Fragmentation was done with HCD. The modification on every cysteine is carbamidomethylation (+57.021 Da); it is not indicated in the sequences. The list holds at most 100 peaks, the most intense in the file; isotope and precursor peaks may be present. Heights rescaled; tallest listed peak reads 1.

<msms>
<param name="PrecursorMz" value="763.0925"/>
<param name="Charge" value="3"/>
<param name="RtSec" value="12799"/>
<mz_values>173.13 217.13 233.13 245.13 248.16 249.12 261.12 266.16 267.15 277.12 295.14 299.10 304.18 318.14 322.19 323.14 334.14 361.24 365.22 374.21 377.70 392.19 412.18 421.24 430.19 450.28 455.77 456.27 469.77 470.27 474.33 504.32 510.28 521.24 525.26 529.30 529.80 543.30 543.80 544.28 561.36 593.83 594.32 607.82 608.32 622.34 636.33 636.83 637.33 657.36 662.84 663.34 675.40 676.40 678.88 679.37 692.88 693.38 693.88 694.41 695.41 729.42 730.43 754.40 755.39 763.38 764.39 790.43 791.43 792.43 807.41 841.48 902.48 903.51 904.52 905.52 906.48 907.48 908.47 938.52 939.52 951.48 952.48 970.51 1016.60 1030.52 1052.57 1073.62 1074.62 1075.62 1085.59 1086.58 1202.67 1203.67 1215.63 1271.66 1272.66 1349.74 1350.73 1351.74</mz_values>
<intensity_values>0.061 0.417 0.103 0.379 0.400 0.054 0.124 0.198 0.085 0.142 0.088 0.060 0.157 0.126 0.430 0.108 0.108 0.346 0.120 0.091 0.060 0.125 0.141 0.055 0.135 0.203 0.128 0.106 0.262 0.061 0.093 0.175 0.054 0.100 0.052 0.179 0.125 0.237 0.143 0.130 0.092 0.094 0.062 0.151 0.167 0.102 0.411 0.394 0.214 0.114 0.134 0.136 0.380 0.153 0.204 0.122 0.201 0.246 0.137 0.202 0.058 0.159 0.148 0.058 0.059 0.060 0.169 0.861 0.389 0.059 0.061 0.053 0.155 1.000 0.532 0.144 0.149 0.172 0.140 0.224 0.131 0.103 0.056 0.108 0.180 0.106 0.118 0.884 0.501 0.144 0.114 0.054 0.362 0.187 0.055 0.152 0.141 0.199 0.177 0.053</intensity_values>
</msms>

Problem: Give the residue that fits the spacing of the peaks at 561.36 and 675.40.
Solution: A gap of 114.04 fits asparagine (N), residue mass 114.04.

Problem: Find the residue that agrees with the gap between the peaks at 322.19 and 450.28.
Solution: The match is lysine (K): gap 128.09, residue mass 128.09.

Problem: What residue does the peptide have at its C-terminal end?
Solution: K = lysine.

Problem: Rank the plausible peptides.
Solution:
  AIHKPFPFFEGLLDNSIITK - 0.99

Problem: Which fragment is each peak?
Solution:
* 217.13 = b4-NH3++
* 245.13 = int. PF
* 248.16 = y2
* 249.12 = int. FE-CO
* 266.16 = int. HK
* 277.12 = int. FE
* 295.14 = int. FF
* 304.18 = b3-H2O
* 322.19 = b3
* 334.14 = int. FEG
* 361.24 = y3
* 392.19 = int. FPF
* 430.19 = int. LDNS
* 450.28 = b4
* 469.77 = b8++
* 470.27 = b8++ isotope
* 474.33 = y4
* 510.28 = int. HKPF
* 521.24 = int. PFFE
* 543.30 = b9++
* 543.80 = b9++ isotope
* 561.36 = y5
* 607.82 = b10++
* 608.32 = b10++ isotope
* 636.33 = b11++
* 636.83 = b11++ isotope
* 637.33 = b11++ 2nd isotope
* 675.40 = y6
* 692.88 = b12++
* 693.38 = b12++ isotope
* 693.88 = b12++ 2nd isotope
* 694.41 = b6
* 790.43 = y7
* 791.43 = y7 isotope
* 792.43 = y7 2nd isotope
* 903.51 = y8
* 904.52 = y8 isotope
* 905.52 = y8 2nd isotope
* 907.48 = b16++
* 938.52 = b8
* 939.52 = b8 isotope
* 1016.60 = y9
* 1073.62 = y10
* 1074.62 = y10 isotope
* 1085.59 = b9
* 1202.67 = y11
* 1203.67 = y11 isotope
* 1271.66 = b11
* 1272.66 = b11 isotope
* 1349.74 = y12
* 1350.73 = y12 isotope
* 1351.74 = y12 2nd isotope

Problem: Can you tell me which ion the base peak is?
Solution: Assignment for m/z 903.51: y8, i.e. the last 8 residues (LDNSIITK), charge 1+.

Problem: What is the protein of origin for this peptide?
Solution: Sp110 nuclear body protein (SP110, Q9HB58), residues 26 to 45.

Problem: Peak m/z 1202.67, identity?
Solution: Assignment for m/z 1202.67: y11, i.e. the last 11 residues (EGLLDNSIITK), charge 1+.